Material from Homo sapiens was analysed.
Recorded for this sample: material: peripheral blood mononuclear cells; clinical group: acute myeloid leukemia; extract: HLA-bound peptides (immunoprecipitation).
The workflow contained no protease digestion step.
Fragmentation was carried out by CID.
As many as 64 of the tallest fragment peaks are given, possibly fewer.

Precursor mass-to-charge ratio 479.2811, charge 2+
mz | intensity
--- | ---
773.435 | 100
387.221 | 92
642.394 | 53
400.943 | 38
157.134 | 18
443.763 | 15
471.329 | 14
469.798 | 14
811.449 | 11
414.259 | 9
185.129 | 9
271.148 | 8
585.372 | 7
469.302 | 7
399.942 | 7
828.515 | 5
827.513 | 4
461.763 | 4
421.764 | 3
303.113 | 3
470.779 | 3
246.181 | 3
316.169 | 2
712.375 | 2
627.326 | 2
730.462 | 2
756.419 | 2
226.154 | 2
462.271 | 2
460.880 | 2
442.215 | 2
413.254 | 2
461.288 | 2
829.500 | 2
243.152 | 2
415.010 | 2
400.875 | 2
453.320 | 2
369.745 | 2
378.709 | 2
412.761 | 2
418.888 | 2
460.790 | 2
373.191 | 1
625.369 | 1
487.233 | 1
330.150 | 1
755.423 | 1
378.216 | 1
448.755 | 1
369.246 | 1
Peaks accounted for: [(157.134, "a2"), (185.129, "b2"), (226.154, "internal PK"), (246.181, "y2"), (303.113, "internal MGN"), (316.169, "b3"), (373.191, "b4"), (378.709, "y7-NH3++"), (387.221, "y7++"), (443.763, "y8++"), (453.320, "y4-H2O"), (471.329, "y4"), (487.233, "b5"), (585.372, "y5"), (625.369, "y6-NH3"), (642.394, "y6"), (712.375, "b7"), (773.435, "y7"), (811.449, "b8")]
Peptide: AIMGNPKVK
Estimated probability: 99%
Competing matches: none found
Chemical formula: C42H76N12O11S
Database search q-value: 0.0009
Precursor neutral mass: 956.548 Da
Order not fixed by the main ion series: P6-K7